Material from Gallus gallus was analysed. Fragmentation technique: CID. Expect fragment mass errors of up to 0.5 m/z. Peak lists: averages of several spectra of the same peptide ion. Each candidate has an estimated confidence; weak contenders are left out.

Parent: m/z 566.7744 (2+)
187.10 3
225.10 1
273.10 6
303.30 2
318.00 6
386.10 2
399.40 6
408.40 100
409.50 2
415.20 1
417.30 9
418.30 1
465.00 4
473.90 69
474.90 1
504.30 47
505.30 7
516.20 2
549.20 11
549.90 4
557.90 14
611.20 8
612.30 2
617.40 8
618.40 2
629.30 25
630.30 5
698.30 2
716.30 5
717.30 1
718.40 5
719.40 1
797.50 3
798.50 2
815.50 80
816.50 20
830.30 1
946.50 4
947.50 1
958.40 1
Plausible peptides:
1. GEMPTISNQR - confident, 99%
Modifications: none; Calculated mass: 1131.5343 Da; Matched intensity: 91%
Labelled peaks: {"b2": 187.10, "y2": 303.30, "b3": 318.00, "y7++": 408.40, "b4": 415.20, "y3": 417.30, "y3 isotope": 418.30, "y8++": 473.90, "y4": 504.30, "y4 isotope": 505.30, "b5": 516.20, "parent-H2O++": 557.90, "b6-H2O": 611.20, "b6-H2O isotope": 612.30, "y5": 617.40, "y5 isotope": 618.40, "b6": 629.30, "b6 isotope": 630.30, "b7-H2O": 698.30, "b7": 716.30, "b7 isotope": 717.30, "y6": 718.40, "y6 isotope": 719.40, "y7-H2O": 797.50, "y7": 815.50, "y7 isotope": 816.50, "y8": 946.50, "y8 isotope": 947.50}